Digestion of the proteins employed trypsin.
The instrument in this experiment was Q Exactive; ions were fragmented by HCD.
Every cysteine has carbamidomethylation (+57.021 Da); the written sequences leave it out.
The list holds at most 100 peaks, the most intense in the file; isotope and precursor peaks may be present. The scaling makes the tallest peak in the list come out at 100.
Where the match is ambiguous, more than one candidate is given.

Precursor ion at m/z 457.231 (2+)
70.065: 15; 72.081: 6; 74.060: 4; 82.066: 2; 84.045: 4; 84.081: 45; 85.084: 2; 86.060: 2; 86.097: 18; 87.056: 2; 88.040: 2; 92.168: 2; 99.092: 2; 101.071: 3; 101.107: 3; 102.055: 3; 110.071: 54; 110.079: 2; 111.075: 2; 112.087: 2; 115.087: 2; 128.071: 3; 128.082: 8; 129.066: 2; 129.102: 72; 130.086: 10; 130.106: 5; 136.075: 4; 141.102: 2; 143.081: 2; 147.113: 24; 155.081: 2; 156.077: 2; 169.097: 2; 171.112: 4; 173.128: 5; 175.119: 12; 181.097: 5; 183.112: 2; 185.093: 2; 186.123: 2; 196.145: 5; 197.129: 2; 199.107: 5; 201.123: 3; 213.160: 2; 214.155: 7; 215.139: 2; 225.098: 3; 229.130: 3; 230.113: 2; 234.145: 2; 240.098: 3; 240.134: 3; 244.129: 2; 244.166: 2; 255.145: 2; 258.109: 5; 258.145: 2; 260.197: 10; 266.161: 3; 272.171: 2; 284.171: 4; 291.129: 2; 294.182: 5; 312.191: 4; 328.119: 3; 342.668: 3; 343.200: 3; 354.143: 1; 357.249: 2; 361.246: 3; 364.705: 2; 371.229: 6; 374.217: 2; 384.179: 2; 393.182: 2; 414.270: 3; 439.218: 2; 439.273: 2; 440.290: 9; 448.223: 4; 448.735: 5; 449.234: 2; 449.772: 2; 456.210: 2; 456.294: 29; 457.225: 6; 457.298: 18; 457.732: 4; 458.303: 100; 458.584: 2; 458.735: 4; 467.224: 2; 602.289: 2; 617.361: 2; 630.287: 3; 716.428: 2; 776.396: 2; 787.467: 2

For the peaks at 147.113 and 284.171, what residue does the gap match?
The separation is 137.058, consistent with histidine (H) at residue mass 137.059.

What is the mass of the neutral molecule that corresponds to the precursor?
In daltons, 912.447, from (m/z − 1.00728) × 2.

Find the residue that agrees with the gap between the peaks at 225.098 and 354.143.
Subtraction gives 129.045, which matches the residue mass of glutamate (E) (129.043).

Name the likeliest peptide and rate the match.
HSEIYHK
How sure: secure
Not ruled out: none found

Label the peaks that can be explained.
129.102 y1-H2O, 110.071 imm. H, 84.081 imm. K-NH3, 147.113 y1, 86.097 imm. L/I, 130.086 y1-NH3, 130.106 y1-H2O M+1, 448.223 precursor-H2O^2, 84.045 imm. E-H2O, 284.171 y2, 136.075 imm. Y, 225.098 b2, 102.055 imm. E, 101.107 imm. K, 630.287 b5, 266.161 y2-H2O, 111.075 imm. H M+1, 467.224 b4, 602.289 a5, 776.396 y6, 85.084 imm. K-NH3 M+1, 384.179 b6^2, 354.143 b3

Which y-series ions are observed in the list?
y1, y2 and y6.

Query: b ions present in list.
b2, b3, b4, b5 and b6.